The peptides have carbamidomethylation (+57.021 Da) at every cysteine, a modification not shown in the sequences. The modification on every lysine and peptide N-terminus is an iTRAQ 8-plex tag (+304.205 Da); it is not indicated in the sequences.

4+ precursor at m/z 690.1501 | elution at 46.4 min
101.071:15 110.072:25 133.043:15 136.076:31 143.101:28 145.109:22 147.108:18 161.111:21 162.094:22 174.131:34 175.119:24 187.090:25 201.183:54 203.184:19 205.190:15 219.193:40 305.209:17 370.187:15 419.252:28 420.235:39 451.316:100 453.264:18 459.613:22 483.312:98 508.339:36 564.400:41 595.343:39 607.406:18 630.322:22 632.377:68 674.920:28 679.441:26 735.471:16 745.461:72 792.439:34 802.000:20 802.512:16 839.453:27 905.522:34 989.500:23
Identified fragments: y1 +K 451.316, y2 +L 564.400, y4 +CD 839.453, b1 +D 420.235, b3^2 +LK 483.312, b6^2 +PSN 632.377, b8^2 +LL 745.461, b9^2 +L 802.000, C(cam) immonium 133.043, whole tag 305.209
Putative peptide: DLKPSNLLLNTTCDLK
Confidence: 70%
Could also be: DLKPSNLLINTTCDLK (confidence 30%)
I/L variants: identical fragment masses.

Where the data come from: Proteolysis was carried out with trypsin. Spectra were acquired on Q Exactive.